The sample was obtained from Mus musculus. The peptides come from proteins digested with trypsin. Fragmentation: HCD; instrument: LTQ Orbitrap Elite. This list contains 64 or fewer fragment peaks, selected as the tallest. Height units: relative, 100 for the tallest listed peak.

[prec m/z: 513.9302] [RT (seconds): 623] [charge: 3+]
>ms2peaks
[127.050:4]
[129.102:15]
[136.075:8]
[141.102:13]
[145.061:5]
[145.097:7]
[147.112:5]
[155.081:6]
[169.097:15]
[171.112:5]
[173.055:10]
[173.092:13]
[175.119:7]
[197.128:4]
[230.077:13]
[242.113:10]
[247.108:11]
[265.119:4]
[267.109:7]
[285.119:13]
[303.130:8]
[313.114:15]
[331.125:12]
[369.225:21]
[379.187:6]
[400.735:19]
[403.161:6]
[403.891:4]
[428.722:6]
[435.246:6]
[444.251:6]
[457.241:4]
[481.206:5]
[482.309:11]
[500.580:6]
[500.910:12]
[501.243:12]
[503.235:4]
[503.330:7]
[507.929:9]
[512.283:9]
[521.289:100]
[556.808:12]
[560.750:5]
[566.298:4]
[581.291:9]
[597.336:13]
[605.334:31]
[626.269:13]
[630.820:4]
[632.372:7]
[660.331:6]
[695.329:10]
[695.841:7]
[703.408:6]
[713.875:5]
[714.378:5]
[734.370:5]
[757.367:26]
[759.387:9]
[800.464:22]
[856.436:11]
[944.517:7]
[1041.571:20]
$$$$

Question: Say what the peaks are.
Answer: {"147.112": "y1", "503.330": "y4", "632.372": "y5", "703.408": "y6", "800.464": "y7", "400.735": "y7(2+)", "444.251": "y8(2+)", "944.517": "y9", "1041.571": "y10", "521.289": "y10(2+)", "556.808": "y11(2+)", "605.334": "y12(2+)", "173.055": "b2", "230.077": "b3", "331.125": "b4", "129.102": "y1-H2O", "435.246": "y8-H2O(2+)", "512.283": "y10-H2O(2+)", "313.114": "b4-H2O", "481.206": "b6-H2O", "145.061": "a2", "303.130": "a4", "507.929": "parent-H2O(3+)", "141.102": "internal PA-CO", "155.081": "internal PG", "169.097": "internal PA", "242.113": "internal PGS"}

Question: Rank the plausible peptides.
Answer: N[Deamidated]GGTPAPGSPAESLRK
Estimated confidence: 0.98
Next best: none close

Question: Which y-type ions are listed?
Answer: y1, y4, y5, y6, y7, y8, y9, y10, y11 and y12.

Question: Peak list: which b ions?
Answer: b2, b3 and b4.

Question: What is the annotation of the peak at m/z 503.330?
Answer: The peak at m/z 503.330 is y4: the last 4 residues (SLRK), charge 1+.

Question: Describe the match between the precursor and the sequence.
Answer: Calculated m/z 513.9302 implies an error of -0.1 ppm.